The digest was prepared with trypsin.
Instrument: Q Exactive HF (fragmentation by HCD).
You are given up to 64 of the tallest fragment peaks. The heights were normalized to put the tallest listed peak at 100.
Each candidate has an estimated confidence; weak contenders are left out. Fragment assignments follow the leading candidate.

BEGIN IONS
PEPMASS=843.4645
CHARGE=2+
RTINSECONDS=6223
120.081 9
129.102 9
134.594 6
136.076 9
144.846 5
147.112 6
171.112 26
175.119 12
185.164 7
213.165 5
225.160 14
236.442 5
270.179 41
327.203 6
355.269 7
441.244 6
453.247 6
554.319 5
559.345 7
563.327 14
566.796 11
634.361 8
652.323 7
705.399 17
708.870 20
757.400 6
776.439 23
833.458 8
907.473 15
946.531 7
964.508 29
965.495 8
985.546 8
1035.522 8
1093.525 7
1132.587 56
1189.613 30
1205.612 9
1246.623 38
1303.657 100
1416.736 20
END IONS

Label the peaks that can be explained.
m/z 120.081: F immonium
m/z 171.112: b2
m/z 175.119: y1
m/z 270.179: b3
m/z 327.203: int. VIGG
m/z 554.319: b7
m/z 563.327: y4
m/z 566.796: y11++
m/z 634.361: y5
m/z 652.323: y14++
m/z 705.399: y6
m/z 708.870: y15++
m/z 776.439: y7
m/z 907.473: y8
m/z 964.508: y9
m/z 1035.522: y10
m/z 1132.587: y11
m/z 1189.613: y12
m/z 1246.623: y13
m/z 1303.657: y14
m/z 1416.736: y15

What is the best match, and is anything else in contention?
#1 VAVIGGGPAGMAAAFQLR - 0.99

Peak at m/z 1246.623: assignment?
The m/z 1246.623 peak is y13, meaning the last 13 residues (GGPAGMAAAFQLR), charge 1+.